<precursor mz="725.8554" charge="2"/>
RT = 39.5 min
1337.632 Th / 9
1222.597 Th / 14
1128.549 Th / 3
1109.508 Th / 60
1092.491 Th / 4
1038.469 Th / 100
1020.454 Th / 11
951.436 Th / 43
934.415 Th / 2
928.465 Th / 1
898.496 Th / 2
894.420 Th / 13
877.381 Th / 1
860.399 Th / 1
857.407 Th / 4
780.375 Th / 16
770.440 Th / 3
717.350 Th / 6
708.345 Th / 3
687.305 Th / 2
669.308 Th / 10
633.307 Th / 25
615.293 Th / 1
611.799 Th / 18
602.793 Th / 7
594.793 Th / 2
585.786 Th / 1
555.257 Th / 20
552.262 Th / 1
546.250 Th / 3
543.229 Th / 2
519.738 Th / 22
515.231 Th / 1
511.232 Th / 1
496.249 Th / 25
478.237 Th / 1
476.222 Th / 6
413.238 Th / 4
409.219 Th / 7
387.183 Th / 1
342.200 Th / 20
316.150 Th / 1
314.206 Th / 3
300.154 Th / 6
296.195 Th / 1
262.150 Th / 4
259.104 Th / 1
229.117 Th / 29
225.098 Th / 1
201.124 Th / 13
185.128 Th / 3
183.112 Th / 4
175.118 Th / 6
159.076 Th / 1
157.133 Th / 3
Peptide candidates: {"LDLASGNFHSFSR": "99%"}
Modifications: none
Formula: C64H95N19O20
Precursor error: -2.6 ppm
Backbone bonds with an ion: 12 of 12
Protein match: Alpha,alpha-trehalose-phosphate synthase [UDP-forming] 5 (TPS5, O23617)
Organism: Arabidopsis thaliana
Neutral mass: 1449.696 Da
Specificity: one end was not made by the enzyme
Stretches of unproven order: none
Fragment ions:
ion	m/z
int. LA-CO	157.133
int. AS	159.076
y1+	175.118
int. LA	185.128
a2+	201.124
int. HS	225.098
b2+	229.117
int. SGN	259.104
y2+	262.150
int. DLA	300.154
a3+	314.206
b3+	342.200
int. DLAS	387.183
y3+	409.219
b4+	413.238
y8++	476.222
b9++	478.237
y4+	496.249
y9-NH3++	511.232
y9++	519.738
y10-H2O++	546.250
y10++	555.257
y11-H2O++	602.793
y11++	611.799
y5-H2O+	615.293
y5+	633.307
y12++	669.308
y6+	780.375
y7+	894.420
y8-NH3+	934.415
y8+	951.436
y9-H2O+	1020.454
y9+	1038.469
y10-NH3+	1092.491
y10+	1109.508
y11+	1222.597

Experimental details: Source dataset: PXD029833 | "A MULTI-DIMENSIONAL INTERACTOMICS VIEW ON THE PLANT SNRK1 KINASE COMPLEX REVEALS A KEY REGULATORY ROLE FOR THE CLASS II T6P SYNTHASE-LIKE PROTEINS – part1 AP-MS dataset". The material is from Arabidopsis thaliana. Enzyme used for proteolysis: trypsin.